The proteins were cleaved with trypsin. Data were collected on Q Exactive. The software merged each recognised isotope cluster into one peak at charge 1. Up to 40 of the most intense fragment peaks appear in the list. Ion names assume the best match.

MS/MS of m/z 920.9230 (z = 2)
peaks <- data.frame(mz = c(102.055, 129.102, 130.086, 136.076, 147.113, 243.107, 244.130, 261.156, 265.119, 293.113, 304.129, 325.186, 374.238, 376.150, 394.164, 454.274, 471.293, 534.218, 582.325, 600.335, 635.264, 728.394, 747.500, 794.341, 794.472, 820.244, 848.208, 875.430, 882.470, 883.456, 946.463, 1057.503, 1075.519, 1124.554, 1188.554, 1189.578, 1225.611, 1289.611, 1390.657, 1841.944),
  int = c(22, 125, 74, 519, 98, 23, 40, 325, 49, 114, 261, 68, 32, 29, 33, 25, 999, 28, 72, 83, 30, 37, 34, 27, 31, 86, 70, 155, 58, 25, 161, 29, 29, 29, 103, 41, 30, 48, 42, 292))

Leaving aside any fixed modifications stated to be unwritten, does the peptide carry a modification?
Yes, the peptide has oxidation on M10.

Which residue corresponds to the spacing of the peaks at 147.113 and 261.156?
The observed gap, 114.043, agrees with the residue mass of asparagine (N), 114.043.

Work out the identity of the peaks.
y1 147.113
y2 261.156
y3 374.238
y4 471.293
y5 600.335
y6 728.394
y7 875.430
y8 946.463
y10 1188.554
y11 1289.611
y12 1390.657
y1-H2O 129.102
y1-NH3 130.086
y2-NH3 244.130
y5-H2O 582.325
y8-CH4SO 882.470
y9-NH3 1057.503
y11-CH4SO 1225.611
b3-H2O 304.129
b5-H2O 534.218
b6-H2O 635.264
int NQ 243.107
int TY 265.119
int YE 293.113
int PLN 325.186
int TYE-H2O 376.150
int TYE 394.164
immonium E 102.055
immonium Y 136.076

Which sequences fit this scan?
{"GTYETTNQAM[Oxidation]QEPLNK": "99%"}